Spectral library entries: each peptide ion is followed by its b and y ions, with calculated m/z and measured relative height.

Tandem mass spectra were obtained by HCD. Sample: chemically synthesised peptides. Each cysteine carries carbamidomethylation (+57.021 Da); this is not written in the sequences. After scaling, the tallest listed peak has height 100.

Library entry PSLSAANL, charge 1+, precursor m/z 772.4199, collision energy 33
185.092	100	b2
246.145	33	y2
298.176	86	b3
317.182	10	y3
385.208	93	b4
388.219	4	y4
456.245	65	b5
475.251	7	y5
527.282	61	b6
588.335	4	y6
641.325	25	b7

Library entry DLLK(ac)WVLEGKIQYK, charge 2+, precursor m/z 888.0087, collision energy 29
147.113	13	y1
229.118	53	b2
310.176	32	y2
342.202	38	b3
438.235	31	y3
512.308	55	b4
551.319	23	y4
698.387	33	b5
717.411	48	y11^2+
736.435	58	y6
773.953	10	y12^2+
797.456	22	b6
865.478	46	y7
978.562	80	y8
1077.630	73	y9
1263.710	100	y10
1433.815	26	y11
1465.841	7	b12

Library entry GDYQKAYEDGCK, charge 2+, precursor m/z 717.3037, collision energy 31
147.113	41	y1
307.143	27	y2
364.165	100	y3
479.192	51	y4
592.273	19	b5
608.234	31	y5
663.310	32	b6
771.298	39	y6
826.373	23	b7
842.335	68	y7
955.416	24	b8
1070.443	64	b9
1127.464	20	b10
1287.495	19	b11

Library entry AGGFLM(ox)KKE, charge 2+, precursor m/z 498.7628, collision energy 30
129.066	22	b2
148.060	16	y1
186.087	18	b3
276.155	15	y2
332.689	11	y5^2+
333.156	17	b4
404.250	19	y3
406.223	19	y6^2+
425.236	16	b8^2+
434.733	65	y7^2+
446.240	6	b5
463.244	100	y8^2+
551.286	24	y4
593.275	6	b6
664.370	41	y5
811.438	6	y6
849.465	2	b8
868.460	14	y7
925.481	10	y8

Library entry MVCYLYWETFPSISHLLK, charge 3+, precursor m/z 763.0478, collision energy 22
147.113	3	y1
231.116	39	b2
260.197	2	y2
373.281	1	y3
391.147	25	b3
447.774	40	y8^2+
510.340	2	y4
521.308	10	y9^2+
554.210	8	b4
571.832	6	y10^2+
597.372	6	y5
636.353	5	y11^2+
667.294	13	b5
710.456	1	y6
729.393	15	y12^2+
797.488	6	y7
810.925	27	y13^2+
830.358	15	b6
867.467	20	y14^2+
894.541	87	y8
948.998	33	y15^2+
1016.437	9	b7
1029.014	100	y16^2+
1041.609	11	y9
1078.548	10	y17^2+
1142.657	11	y10
1145.479	7	b8
1246.527	6	b9
1271.699	6	y11
1457.779	4	y12
1620.842	2	y13

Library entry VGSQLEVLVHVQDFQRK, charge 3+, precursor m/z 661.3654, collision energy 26
147.113	6	y1
157.097	9	b2
244.129	5	b3
372.188	7	b4
460.751	3	y7^2+
485.272	7	b5
529.281	11	y8^2+
531.801	2	b10^2+
578.341	8	y4
578.815	12	y9^2+
614.314	4	b6
635.357	21	y10^2+
645.364	2	b12^2+
684.891	32	y11^2+
693.368	3	y5
749.412	89	y12^2+
805.954	100	y13^2+
821.426	7	y6
826.467	1	b8
869.984	16	y14^2+
913.500	25	y15^2+
920.495	7	y7
942.010	64	y16^2+
1057.554	8	y8
1062.594	1	b10
1156.622	4	y9
1269.706	2	y10

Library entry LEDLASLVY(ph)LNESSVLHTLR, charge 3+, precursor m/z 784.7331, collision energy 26
175.119	4	y1
243.134	22	b2
288.203	2	y2
358.161	41	b3
389.251	6	y3
456.767	2	y8^2+
471.245	8	b4
521.288	1	y9^2+
526.310	10	y4
542.282	8	b5
578.309	2	y10^2+
629.314	5	b6
634.852	4	y11^2+
639.394	8	y5
742.398	2	b7
756.366	30	y12^2+
805.901	45	y13^2+
825.494	5	y7
862.443	33	y14^2+
905.959	100	y15^2+
912.526	8	y8
941.477	67	y16^2+
998.019	15	y17^2+
1041.569	4	y9
1055.533	64	y18^2+
1120.054	12	y19^2+
1155.612	8	y10
1268.696	2	y11
1511.725	2	y12

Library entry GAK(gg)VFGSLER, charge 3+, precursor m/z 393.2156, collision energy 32
129.066	9	b2
175.119	34	y1
209.126	2	y3^2+
252.642	2	y4^2+
304.162	27	y2
371.204	39	b3
404.222	2	y7^2+
417.246	23	y3
470.272	12	b4
504.278	28	y4
561.299	100	y5
617.341	2	b5
708.367	39	y6
807.436	8	y7